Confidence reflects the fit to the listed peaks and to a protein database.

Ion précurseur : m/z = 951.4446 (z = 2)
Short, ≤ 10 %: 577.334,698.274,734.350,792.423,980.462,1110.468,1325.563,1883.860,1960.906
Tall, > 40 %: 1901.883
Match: SGSGFFDQHFSQPFSVK 0.60
Precursor neutral mass: 1900.875 Da
Marked peaks: 577.334 y5+, 792.423 y7+, 698.274 b7+, 1110.468 b10+, 1325.563 b12+, 1901.883 parent+

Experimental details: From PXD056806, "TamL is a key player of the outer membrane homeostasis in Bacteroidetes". The sample is from Flavobacterium johnsoniae. Outer membrane or OMV proteins digested by FASP with trypsin; nanoLC (C18 Aurora 25 cm, 60 min gradient) on timsTOF Pro with DDA-PASEF. The sample: medium: CYE medium. The peptides come from proteins digested with trypsin. Instrument of acquisition: timsTOF Pro.